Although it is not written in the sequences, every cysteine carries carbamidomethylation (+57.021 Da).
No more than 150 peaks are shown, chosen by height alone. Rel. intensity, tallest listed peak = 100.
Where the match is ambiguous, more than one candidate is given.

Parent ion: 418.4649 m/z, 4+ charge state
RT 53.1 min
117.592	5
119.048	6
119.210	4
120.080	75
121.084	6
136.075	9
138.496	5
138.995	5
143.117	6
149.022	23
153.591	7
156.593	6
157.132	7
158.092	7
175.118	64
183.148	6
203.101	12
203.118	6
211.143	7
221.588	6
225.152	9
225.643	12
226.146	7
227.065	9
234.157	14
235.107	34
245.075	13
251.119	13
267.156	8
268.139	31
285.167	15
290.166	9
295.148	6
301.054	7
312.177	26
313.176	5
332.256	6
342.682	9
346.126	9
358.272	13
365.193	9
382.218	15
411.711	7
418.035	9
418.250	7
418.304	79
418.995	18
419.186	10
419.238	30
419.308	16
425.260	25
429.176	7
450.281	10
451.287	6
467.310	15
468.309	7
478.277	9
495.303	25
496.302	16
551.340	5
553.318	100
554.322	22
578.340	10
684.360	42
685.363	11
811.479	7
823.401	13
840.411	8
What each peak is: y5 = 553.32, F immonium = 120.08, y1 = 175.12, y6 = 684.36, b2-NH3 = 268.14, y2 = 312.18, y3 = 425.26, b4 = 495.30, y5 iso1 = 554.32, b4 iso1 = 496.30, b3 = 382.22, a4 = 467.31, b2 = 285.17, int. ED = 245.08, b7-NH3 = 823.40, y6 iso1 = 685.36, b5-H2O = 578.34, b5-NH3^2 = 290.17, y6^2 = 342.68, b4-NH3 = 478.28, b3-NH3 = 365.19, int. ED-H2O = 227.07, b2-H2O = 267.16, b7 = 840.41, y1-NH3 = 158.09, int. PI = 211.14, a4 iso1 = 468.31, b7-H2O^2 = 411.71, y2^2 = 156.59, F immonium iso1 = 121.08, int. PI-CO = 183.15, y2-NH3 = 295.15
Best candidate: QRPITEDFMGALHR
Confidence: very strong
Modified residues: none
Formula: C72H115N23O21S
Theoretical neutral mass: 1669.8359 Da
Bonds covered: 9 of 13
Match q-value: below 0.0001
Species: Nitrospira moscoviensis
Observed mass: 1669.830 Da

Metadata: Sample source (organism): Nitrospira moscoviensis. Sample conditions: run type: fraction series; strain: M-1; genome: NZ_CP011801.1; material: cells; medium: NOB mineral salts medium with nitrite; setting: membrane bioreactor, steady state; extract: soluble protein fraction, high pH reversed-phase fractionated; fraction: high pH fraction 8. Proteolytic enzyme: trypsin. Measured on Q Exactive.